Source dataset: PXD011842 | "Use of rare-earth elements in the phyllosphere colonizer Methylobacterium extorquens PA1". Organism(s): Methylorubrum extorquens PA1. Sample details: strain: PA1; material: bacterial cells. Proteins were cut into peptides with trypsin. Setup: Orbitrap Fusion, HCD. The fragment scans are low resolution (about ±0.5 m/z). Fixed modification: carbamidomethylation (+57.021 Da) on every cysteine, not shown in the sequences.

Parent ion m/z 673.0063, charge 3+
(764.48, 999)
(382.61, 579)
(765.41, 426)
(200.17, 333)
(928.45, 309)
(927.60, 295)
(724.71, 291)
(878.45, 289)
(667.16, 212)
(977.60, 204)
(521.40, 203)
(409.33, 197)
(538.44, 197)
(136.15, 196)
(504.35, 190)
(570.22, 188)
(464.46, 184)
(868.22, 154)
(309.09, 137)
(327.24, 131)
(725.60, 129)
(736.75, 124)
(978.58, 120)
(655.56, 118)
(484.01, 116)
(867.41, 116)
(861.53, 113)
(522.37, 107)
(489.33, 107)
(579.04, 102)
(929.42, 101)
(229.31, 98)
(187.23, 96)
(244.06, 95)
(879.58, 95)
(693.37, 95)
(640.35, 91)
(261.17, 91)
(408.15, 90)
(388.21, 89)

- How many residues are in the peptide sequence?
  Length: 17 residues.

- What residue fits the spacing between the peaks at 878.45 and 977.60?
  The residue mass of valine (V) is 99.07, which matches the gap of 99.15.

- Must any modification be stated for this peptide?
  Nope.

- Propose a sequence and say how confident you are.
  NLVNEPPNVLYPEEYAR (99%)

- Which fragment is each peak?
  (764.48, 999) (y6 or b7)
(382.61, 579) (y6(2+) or b7(2+))
(765.41, 426) (?)
(200.17, 333) (a2)
(928.45, 309) (?)
(927.60, 295) (y7)
(724.71, 291) (y12(2+))
(878.45, 289) (b8)
(667.16, 212) (?)
(977.60, 204) (b9)
(521.40, 203) (?)
(409.33, 197) (y3)
(538.44, 197) (y4)
(136.15, 196) (Imm-Y)
(504.35, 190) (?)
(570.22, 188) (b5 or y9(2+))
(464.46, 184) (y7(2+))
(868.22, 154) (?)
(309.09, 137) (?)
(327.24, 131) (b3)
(725.60, 129) (?)
(736.75, 124) (?)
(978.58, 120) (b9+i)
(655.56, 118) (?)
(484.01, 116) (?)
(867.41, 116) (?)
(861.53, 113) (?)
(522.37, 107) (?)
(489.33, 107) (b9(2+))
(579.04, 102) (?)
(929.42, 101) (?)
(229.31, 98) (y2-NH3)
(187.23, 96) (?)
(244.06, 95) (?)
(879.58, 95) (b8+i)
(693.37, 95) (?)
(640.35, 91) (?)
(261.17, 91) (?)
(408.15, 90) (?)
(388.21, 89) (?)

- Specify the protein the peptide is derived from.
  Probable cytosol aminopeptidase (pepA, A9VXD6), residues 185 to 201.

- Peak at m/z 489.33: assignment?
  Peak at m/z 489.33, assigned b9(2+): the first 9 residues (NLVNEPPNV), charge 2+.